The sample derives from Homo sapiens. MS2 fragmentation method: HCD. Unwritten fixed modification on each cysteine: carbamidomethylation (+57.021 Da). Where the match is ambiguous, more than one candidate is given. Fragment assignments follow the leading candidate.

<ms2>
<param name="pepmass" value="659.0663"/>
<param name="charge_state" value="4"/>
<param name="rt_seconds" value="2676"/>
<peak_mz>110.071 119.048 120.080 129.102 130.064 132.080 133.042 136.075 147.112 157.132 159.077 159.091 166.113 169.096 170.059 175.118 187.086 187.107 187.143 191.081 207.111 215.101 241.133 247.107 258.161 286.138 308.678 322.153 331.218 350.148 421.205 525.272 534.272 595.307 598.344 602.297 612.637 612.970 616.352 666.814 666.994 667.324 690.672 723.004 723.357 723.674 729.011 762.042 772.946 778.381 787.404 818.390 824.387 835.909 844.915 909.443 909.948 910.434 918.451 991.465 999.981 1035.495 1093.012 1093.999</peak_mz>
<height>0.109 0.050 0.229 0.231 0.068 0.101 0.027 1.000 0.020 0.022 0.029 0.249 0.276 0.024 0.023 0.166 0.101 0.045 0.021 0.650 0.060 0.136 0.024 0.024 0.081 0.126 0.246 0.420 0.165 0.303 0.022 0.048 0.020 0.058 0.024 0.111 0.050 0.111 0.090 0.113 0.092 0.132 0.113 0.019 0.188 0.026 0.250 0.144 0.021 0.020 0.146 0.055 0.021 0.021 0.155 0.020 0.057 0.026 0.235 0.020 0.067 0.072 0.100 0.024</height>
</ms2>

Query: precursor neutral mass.
2632.236 Da [(m/z − 1.00728) × 4].

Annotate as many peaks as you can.
175.118 (y(1)+ +R); 331.218 (y(2)+ +R); 166.113 (y(2)++); 616.352 (y(5)+ +GLD); 308.678 (y(5)++); 602.297 (y(10)++); 666.814 (y(11)++ +E); 723.357 (y(12)++ +I); 787.404 (y(13)++ +K); 525.272 (y(13)+++); 844.915 (y(14)++ +D); 918.451 (y(15)++ +F); 612.637 (y(15)+++); 999.981 (y(16)++ +Y); 666.994 (y(16)+++); 1035.495 (y(17)++ +A); 690.672 (y(17)+++); 1093.012 (y(18)++ +D); 729.011 (y(18)+++); 762.042 (y(19)+++ +V); 350.148 (b(2)+ +YW); 598.344 (y(5)-H2O+); 835.909 (y(14)-H2O++); 909.443 (y(15)-H2O++); 909.948 (y(15)-NH3++); 991.465 (y(16)-NH3++); 322.153 (a(2)+); 187.107 (internal VD-CO); 215.101 (internal VD); 286.138 (internal VDA); 110.071 (imm H); 120.080 (imm F); 136.075 (imm Y); 159.091 (imm W); 667.324 (y(16)+++ M+1)

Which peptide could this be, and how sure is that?
YWVDAYFDKIEHSTFDGLDRR [99%]

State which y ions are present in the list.
y1, y2, y5, y10, y11, y12, y13, y14, y15, y16, y17, y18 and y19.

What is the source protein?
Low-density lipoprotein receptor-related protein 2 (LRP2, P98164), residues 885 to 905.